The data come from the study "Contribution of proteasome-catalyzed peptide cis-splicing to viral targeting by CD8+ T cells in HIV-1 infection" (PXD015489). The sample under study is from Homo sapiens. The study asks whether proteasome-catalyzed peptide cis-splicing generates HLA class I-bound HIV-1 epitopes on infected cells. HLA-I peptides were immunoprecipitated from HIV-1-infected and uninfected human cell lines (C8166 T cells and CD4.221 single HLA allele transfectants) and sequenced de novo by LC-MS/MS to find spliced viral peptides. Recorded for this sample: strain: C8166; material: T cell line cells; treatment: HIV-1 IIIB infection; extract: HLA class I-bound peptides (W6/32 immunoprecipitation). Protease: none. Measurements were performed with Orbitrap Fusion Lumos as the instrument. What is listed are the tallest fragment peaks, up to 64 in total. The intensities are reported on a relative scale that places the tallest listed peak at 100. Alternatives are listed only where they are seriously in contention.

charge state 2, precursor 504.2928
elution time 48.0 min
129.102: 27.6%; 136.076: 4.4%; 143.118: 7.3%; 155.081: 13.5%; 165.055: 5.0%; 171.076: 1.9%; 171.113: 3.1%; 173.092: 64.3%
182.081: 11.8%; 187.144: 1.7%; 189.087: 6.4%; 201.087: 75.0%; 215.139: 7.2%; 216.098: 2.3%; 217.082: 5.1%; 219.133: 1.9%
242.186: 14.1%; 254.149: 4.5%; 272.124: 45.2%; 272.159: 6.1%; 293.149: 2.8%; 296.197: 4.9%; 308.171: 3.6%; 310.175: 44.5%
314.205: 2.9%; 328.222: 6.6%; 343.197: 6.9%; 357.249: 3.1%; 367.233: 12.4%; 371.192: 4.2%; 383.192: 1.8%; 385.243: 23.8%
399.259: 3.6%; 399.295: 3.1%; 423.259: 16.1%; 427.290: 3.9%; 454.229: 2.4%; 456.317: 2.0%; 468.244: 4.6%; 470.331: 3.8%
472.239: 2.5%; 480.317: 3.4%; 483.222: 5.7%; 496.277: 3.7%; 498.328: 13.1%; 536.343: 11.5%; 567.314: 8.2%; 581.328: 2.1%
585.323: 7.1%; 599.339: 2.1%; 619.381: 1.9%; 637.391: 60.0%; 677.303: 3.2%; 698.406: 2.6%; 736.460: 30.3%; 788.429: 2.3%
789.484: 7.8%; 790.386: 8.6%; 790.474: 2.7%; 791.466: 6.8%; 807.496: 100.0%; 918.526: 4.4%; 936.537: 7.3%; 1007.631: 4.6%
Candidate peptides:
- AEAVTLIKY, probability 99%
Molecular formula: C47H78N10O14; Theoretical neutral mass: 1006.5699 Da; Bonds covered: 8 of 8; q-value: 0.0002; Protein: Zinc finger BED domain-containing protein 5 (ZBED5, Q49AG3); Location: 354-362; Taxon: Homo sapiens; Neutral mass: 1006.571 Da
Peak identities: 182.08 -> y1, 310.18 -> y2, 423.26 -> y3, 536.34 -> y4, 637.39 -> y5, 736.46 -> y6, 807.50 -> y7, 936.54 -> y8, 201.09 -> b2, 272.12 -> b3, 371.19 -> b4, 472.24 -> b5, 585.32 -> b6, 698.41 -> b7, 293.15 -> y2-NH3, 619.38 -> y5-H2O, 789.48 -> y7-H2O, 790.47 -> y7-NH3, 918.53 -> y8-H2O, 454.23 -> b5-H2O, 567.31 -> b6-H2O, 173.09 -> a2, 343.20 -> a4, 143.12 -> internal AV-CO, 171.11 -> internal AV, 187.14 -> internal TL-CO, 215.14 -> internal TL, 242.19 -> internal IK, 254.15 -> internal AVT-H2O, 272.16 -> internal AVT, 296.20 -> internal VTL-H2O, 314.21 -> internal VTL, 328.22 -> internal TLI, 385.24 -> internal AVTL, 427.29 -> internal VTLI, 456.32 -> internal TLIK, 136.08 -> immonium Y